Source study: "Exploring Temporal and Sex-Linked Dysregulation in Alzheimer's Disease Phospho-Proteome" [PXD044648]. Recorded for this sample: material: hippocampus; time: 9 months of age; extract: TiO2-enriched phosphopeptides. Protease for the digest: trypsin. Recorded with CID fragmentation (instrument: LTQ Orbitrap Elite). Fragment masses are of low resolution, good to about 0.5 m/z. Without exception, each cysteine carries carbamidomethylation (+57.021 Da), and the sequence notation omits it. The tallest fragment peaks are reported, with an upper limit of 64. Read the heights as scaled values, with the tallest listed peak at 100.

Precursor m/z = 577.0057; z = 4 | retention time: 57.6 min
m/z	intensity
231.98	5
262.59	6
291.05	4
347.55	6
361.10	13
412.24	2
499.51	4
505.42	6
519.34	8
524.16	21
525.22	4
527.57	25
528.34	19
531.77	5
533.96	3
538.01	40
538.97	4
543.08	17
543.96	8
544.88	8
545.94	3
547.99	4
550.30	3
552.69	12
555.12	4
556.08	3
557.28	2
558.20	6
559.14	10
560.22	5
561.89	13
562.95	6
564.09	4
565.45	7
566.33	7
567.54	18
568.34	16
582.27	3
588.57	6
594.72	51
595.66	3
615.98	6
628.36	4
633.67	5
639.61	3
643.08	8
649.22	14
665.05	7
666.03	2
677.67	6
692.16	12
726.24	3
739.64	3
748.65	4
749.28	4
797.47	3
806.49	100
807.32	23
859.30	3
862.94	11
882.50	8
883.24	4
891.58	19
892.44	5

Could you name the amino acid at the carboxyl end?
Arginine, symbol R.

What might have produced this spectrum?
RPWPQHQCS[Phospho]APADLGYEGR, secure

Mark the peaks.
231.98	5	n/a
262.59	6	n/a
291.05	4	n/a
347.55	6	n/a
361.10	13	y3
412.24	2	a3
499.51	4	n/a
505.42	6	n/a
519.34	8	n/a
524.16	21	y4
525.22	4	y4 M+1
527.57	25	n/a
528.34	19	n/a
531.77	5	n/a
533.96	3	n/a
538.01	40	b13^3
538.97	4	n/a
543.08	17	b14-H3PO4^3
543.96	8	n/a
544.88	8	n/a
545.94	3	n/a
547.99	4	n/a
550.30	3	n/a
552.69	12	p-H3PO4^4
555.12	4	n/a
556.08	3	n/a
557.28	2	n/a
558.20	6	n/a
559.14	10	n/a
560.22	5	n/a
561.89	13	n/a
562.95	6	n/a
564.09	4	n/a
565.45	7	n/a
566.33	7	n/a
567.54	18	n/a
568.34	16	n/a
582.27	3	n/a
588.57	6	n/a
594.72	51	b15^3
595.66	3	n/a
615.98	6	b10-H3PO4^2
628.36	4	n/a
633.67	5	n/a
639.61	3	n/a
643.08	8	n/a
649.22	14	b16^3
665.05	7	n/a
666.03	2	n/a
677.67	6	n/a
692.16	12	b17^3
726.24	3	n/a
739.64	3	n/a
748.65	4	n/a
749.28	4	n/a
797.47	3	n/a
806.49	100	b13^2
807.32	23	n/a
859.30	3	n/a
862.94	11	b14^2
882.50	8	b15-H2O^2
883.24	4	n/a
891.58	19	b15^2
892.44	5	n/a

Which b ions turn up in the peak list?
b13, b14, b15, b16 and b17.

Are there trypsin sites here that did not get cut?
Missed cleavages: none.

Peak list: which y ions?
y3 and y4.

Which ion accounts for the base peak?
m/z 806.49 is labelled b13^2, which refers to the first 13 residues (RPWPQHQCSAPAD), charge 2+.